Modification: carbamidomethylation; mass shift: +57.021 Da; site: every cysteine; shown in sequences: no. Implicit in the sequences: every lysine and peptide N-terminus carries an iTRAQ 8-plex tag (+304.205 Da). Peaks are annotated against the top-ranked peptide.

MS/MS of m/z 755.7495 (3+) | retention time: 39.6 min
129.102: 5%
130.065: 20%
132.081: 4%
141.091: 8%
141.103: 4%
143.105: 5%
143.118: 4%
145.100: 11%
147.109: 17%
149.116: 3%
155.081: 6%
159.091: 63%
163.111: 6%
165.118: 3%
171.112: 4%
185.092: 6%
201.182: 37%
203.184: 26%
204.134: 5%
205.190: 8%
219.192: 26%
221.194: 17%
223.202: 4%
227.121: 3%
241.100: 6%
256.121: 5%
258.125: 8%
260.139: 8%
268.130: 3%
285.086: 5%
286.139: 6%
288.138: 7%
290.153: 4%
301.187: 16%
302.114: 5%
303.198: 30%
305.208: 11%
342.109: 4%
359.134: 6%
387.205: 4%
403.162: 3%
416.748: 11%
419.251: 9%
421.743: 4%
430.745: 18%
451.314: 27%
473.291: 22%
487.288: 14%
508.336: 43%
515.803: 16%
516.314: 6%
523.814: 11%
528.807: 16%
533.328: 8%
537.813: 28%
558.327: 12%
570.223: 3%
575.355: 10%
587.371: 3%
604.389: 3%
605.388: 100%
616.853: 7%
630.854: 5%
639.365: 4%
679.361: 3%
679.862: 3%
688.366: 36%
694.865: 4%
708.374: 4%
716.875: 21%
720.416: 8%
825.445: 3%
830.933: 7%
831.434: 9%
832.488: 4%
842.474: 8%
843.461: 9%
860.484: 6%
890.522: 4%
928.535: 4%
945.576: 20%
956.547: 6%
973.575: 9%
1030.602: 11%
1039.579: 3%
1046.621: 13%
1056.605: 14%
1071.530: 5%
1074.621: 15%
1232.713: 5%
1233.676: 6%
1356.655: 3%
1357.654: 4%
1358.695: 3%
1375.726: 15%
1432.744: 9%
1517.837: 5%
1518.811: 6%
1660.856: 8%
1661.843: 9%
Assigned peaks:
y1 +K 451.314
y2 +G 508.336
y3 +P 605.388
y3(2+) 303.198
y4 +D 720.416
y6 +GL 890.522
b1 +N 419.251
b2 +R 575.355
b5 +PTS 860.484
b5(2+) 430.745
b6 +I 973.575
b6(2+) 487.288
b7 +T 1074.621
b7(2+) 537.813
b8(2+) +W 630.854
b9 +D 1375.726
b9(2+) 688.366
b10 +G 1432.744
b10(2+) 716.875
b12 +LD 1660.856
b12(2+) 830.933
y10-17(2+) 694.865
b2-17 558.327
b5-18 842.474
b5-17 843.461
b5-18(2+) 421.743
b6-17 956.547
b7-18 1056.605
b7-18(2+) 528.807
b9-17 1358.695
b9-18(2+) 679.361
b9-17(2+) 679.862
a5 832.488
a6 945.576
a7 1046.621
internal GL-28 143.118
internal PG 155.081
internal GL 171.112
internal PTS-18 268.130
internal PTS 286.139
internal WD 302.114
internal WDG 359.134
internal TWD 403.162
Imm-W 159.091
b12(2+) isotope 831.434
Top hit: NRPTSITWDGLDPGK
Confidence: high
Mods: only the fixed ones
Theoretical neutral mass: 2264.2375 Da
Explained intensity: 59%
Cleavages seen: 12 of 14
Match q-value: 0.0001
Measured neutral mass: 2264.227 Da
Order not fixed by the main ion series: P3-S5

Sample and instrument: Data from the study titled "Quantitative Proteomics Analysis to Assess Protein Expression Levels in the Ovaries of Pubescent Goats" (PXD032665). The sample comes from Capra hircus. Sample details: strain: Anhui white goat; material: ovary; itraq mix: prepubertal and pubertal ovaries. Proteins were cut into peptides with trypsin. Acquisition instrument: Q Exactive HF.